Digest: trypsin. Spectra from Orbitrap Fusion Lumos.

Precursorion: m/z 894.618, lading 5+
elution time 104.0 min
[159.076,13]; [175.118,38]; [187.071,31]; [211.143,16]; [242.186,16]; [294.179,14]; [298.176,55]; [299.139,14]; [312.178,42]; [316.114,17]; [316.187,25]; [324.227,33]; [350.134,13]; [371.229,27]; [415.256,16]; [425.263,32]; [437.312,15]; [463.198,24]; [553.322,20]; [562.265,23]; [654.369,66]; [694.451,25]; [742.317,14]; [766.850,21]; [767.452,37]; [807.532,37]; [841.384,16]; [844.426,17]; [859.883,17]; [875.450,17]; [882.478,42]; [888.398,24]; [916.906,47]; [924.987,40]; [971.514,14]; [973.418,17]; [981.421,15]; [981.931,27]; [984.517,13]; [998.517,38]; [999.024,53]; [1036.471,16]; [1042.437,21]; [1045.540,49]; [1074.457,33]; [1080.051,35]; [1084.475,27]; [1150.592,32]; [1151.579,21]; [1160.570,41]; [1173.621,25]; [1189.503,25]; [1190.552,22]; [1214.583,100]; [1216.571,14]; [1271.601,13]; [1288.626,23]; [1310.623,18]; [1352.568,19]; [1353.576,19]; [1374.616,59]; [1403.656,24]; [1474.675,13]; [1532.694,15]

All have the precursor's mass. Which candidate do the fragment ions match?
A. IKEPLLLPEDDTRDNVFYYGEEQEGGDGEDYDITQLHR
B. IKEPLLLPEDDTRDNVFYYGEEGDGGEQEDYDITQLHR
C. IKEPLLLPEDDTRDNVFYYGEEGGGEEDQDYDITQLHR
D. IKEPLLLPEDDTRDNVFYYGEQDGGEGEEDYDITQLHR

Answer: C

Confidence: 0.99
Ions assigned:
159.08 → int. GE-CO
175.12 → y1
187.07 → int. GE
211.14 → int. PL
242.19 → b2
312.18 → y2
316.11 → int. GEE
324.23 → int. PLL
350.13 → int. YGE
371.23 → b3
425.26 → y3
437.31 → int. PLLL
553.32 → y4
654.37 → y5
694.45 → b6
766.85 → y12++
767.45 → y6
807.53 → b7
859.88 → y14++
875.45 → b15++
882.48 → y7
888.40 → y15++
916.91 → y16++
924.99 → b16++
981.42 → y17++
998.52 → b17++
999.02 → b17++ isotope
1045.54 → y8
1074.46 → y19++
1080.05 → b18++
1160.57 → y9
1271.60 → y10-NH3
1288.63 → y10
1310.62 → b22-NH3++
1403.66 → y11
1532.69 → y12
Probably mixed in: TTLVC[Carbamidomethyl]PYLVDTGM[Oxidation]FR, 2+, precursor 894.94. Ions: b3 316.19, b4 415.26, y6 742.32, y7 841.38, y10 1214.58, y11 1374.62